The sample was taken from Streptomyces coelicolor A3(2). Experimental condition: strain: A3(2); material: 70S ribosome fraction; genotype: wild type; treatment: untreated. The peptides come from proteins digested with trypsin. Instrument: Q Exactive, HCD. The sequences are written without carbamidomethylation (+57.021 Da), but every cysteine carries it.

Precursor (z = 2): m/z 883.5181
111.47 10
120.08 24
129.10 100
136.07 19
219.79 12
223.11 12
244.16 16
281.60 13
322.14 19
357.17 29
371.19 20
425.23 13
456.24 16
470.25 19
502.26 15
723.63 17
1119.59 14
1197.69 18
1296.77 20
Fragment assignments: 244.16 -> y2+ +PK | 1296.77 -> y13+ | 371.19 -> b4+ | 470.25 -> b5+ +V | 129.10 -> y1-H2O+
Likeliest peptide: IGAEVVAGDILVGKVTPK
Estimated probability: 0.60
Could also be: something else 0.40